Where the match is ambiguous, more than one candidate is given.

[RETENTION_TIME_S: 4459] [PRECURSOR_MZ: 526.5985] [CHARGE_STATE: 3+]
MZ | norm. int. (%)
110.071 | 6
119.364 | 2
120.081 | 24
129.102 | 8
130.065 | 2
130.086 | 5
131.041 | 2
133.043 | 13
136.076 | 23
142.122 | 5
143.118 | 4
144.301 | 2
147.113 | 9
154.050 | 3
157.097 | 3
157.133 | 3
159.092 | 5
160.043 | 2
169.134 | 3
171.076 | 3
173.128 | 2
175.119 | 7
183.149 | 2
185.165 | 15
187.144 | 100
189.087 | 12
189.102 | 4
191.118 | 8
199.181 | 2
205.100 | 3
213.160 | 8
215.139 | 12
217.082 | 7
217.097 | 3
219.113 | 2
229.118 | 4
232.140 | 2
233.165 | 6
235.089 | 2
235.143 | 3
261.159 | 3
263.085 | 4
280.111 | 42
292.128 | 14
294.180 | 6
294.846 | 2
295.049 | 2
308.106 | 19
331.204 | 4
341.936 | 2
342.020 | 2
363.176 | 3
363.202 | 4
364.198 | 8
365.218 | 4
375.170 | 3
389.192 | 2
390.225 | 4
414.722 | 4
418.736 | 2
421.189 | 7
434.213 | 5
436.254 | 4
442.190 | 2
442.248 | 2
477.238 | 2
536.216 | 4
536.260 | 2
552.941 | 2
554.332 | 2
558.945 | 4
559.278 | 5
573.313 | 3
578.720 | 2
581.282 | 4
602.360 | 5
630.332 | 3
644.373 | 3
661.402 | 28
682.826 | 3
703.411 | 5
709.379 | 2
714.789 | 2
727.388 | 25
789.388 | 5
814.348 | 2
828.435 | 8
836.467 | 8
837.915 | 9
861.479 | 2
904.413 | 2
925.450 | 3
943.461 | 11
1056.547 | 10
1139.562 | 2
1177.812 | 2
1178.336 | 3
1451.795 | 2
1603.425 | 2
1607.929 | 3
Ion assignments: y1+ +K (147.113) | y2+ +F (294.180) | y3+ +A (365.218) | y4+ +A (436.254) | y5+ +H (573.313) | y6+ +G (630.332) | y7+ +P (727.388) | y7++ (364.198) | y8+ +T (828.435) | y8++ (414.722) | y9+ +D (943.461) | y10+ +L (1056.547) | b2+ +TI (215.139) | b3+ +C[Carbamidomethyl] (375.170) | y1-H2O+ (129.102) | y1-NH3+ (130.086) | y9-H2O+ (925.450) | a2+ (187.144) | precursor++ (789.388) | int PGHA (363.176) | int IC[Carbamidomethyl]F (421.189) | int PGHAA (434.213) | int C[Carbamidomethyl]FLD (536.216) | int PGHAAF (581.282) | Imm-H (110.071) | Imm-F (120.081) | Imm-C(cam) (133.043)
Proposed peptide: TIC[Carbamidomethyl]FLDTPGHAAFK, probability 99%
Molecular formula: C72H108N18O20S
Calculated mass: 1576.7708 Da
Intensity explained: 45%
Backbone bonds with an ion: 12 of 13
Organism: Phaffia rhodozyma
Observed mass: 1576.774 Da
Residues whose order the peaks leave open: T1-I2
Likely also present: VIAFPPGHFYDSATGEIKR [z=4] - y1+ (175.119) | b2+ (213.160) | y5+ (602.360) | y6+ (703.411) | y8+ (861.479) | y10+ (1139.562)

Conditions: Organism(s): Phaffia rhodozyma. Digested with trypsin. Instrument: Q Exactive HF-X, HCD.